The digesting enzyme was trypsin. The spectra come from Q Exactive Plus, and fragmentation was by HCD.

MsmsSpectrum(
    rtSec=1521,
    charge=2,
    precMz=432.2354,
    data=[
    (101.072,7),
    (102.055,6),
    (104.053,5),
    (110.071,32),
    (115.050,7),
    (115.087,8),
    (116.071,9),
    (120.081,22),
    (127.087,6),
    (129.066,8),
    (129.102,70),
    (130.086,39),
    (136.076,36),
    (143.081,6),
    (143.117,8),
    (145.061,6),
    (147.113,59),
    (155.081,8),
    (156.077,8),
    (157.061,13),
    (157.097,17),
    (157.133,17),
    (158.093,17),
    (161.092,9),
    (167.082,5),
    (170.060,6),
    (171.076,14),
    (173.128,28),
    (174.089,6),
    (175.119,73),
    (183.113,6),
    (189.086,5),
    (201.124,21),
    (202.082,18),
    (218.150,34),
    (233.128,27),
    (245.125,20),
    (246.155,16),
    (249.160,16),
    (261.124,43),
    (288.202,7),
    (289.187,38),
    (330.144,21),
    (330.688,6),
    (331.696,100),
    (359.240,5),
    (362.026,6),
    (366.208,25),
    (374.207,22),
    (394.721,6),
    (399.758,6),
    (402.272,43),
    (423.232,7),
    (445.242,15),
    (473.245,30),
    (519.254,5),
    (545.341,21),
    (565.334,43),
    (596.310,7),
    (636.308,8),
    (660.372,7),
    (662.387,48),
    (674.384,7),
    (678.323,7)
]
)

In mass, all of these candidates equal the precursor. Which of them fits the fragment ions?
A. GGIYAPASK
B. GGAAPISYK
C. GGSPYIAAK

Answer: C (GGSPYIAAK).

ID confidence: confident
Fragment ions: 147.113 y1, 218.150 y2, 289.187 y3, 402.272 y4, 565.334 y5, 662.387 y6, 331.696 y6^2, 115.050 b2, 202.082 b3, 129.102 y1-H2O, 130.086 y1-NH3, 201.124 y2-NH3, 366.208 y7-H2O^2, 394.721 y8-H2O^2, 174.089 a3, 423.232 p-H2O^2, 115.087 int AA-CO, 143.081 int AA, 145.061 int GS, 233.128 int PY-CO, 261.124 int PY, 374.207 int PYI, 445.242 int PYIA, 136.076 Imm-Y